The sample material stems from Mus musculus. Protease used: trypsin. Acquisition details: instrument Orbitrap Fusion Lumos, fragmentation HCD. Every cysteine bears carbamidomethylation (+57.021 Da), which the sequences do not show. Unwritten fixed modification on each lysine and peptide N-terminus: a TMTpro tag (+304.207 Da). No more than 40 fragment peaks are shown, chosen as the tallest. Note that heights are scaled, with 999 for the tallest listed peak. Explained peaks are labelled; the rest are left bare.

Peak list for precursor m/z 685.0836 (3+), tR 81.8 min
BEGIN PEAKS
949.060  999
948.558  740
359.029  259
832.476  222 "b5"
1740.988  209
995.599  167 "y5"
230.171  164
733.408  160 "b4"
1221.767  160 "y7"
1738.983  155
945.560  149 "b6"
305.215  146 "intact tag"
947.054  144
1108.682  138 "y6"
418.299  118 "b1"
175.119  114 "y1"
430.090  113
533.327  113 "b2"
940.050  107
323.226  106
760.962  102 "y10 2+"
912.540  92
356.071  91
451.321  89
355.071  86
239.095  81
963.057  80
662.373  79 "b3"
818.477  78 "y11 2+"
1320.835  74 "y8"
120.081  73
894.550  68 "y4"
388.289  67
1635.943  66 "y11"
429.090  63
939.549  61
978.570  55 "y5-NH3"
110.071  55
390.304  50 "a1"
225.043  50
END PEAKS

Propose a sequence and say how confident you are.
IDEAVLITWTKR
Probability correct: 99%

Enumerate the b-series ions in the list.
b1, b2, b3, b4, b5 and b6.

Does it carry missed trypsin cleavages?
Missed sites: 1, after K11.

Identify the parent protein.
Hexokinase-1 (Hk1, P17710), residues 219 to 230.

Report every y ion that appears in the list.
y1, y4, y5, y6, y7, y8, y10 and y11.